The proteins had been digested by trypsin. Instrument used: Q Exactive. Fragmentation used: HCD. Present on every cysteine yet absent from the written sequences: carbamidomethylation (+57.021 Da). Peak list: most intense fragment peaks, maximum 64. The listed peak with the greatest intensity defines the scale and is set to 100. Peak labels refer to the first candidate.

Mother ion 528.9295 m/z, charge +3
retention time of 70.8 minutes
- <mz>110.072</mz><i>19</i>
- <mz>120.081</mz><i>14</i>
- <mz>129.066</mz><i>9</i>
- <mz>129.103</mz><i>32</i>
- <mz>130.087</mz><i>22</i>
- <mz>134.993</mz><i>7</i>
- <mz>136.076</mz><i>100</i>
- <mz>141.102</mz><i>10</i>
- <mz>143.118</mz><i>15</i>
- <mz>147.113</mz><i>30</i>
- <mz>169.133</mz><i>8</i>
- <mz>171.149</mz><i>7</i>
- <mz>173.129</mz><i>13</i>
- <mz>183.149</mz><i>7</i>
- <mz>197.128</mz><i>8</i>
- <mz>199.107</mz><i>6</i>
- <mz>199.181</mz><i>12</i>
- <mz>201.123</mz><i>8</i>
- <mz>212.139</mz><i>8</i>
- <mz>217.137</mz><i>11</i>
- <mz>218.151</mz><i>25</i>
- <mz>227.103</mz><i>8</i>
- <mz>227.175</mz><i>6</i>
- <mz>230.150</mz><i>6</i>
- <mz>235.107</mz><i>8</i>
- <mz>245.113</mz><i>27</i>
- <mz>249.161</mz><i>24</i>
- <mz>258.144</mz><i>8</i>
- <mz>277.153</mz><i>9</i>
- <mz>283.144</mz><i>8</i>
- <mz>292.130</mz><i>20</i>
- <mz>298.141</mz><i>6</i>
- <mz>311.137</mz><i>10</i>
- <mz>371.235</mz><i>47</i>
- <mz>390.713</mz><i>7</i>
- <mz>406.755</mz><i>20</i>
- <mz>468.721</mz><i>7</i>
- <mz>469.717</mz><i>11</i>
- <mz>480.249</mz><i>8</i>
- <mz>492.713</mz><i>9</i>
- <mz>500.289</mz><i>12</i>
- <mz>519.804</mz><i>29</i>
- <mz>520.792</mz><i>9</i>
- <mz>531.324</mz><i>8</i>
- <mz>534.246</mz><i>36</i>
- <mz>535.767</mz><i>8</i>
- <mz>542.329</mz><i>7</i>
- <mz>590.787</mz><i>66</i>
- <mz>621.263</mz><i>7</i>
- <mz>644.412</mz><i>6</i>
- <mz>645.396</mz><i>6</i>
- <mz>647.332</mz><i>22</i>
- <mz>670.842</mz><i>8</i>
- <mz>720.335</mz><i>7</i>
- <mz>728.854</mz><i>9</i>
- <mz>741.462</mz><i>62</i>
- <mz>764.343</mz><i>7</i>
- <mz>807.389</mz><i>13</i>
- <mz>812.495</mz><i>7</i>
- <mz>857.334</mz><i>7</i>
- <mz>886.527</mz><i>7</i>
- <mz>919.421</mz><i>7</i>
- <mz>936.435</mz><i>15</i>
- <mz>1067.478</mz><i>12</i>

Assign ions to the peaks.
147.113 (y1) | 807.389 (y7) | 936.435 (y8) | 468.721 (y8 2+) | 1067.478 (y9) | 534.246 (y9 2+) | 590.787 (y10 2+) | 647.332 (y11 2+) | 728.854 (y12 2+) | 129.066 (b2) | 292.130 (b3) | 129.103 (y1-H2O) | 130.087 (y1-NH3) | 245.113 (y2-NH3) | 919.421 (y8-NH3) | 720.335 (y12-NH3 2+) | 500.289 (b5-H2O) | 199.181 (int LL-CO) | 227.175 (int LL) | 235.107 (int AY) | 249.161 (int YL-CO) | 277.153 (int YL) | 136.076 (Imm-Y)

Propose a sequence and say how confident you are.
{"GAYLLMESSRSQDK": "almost certain, 99%"}

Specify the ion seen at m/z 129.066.
m/z 129.066 is identified as b2, representing the first 2 residues (GA), charge 1+.

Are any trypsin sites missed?
Missed cleavage count: 1; located after R10.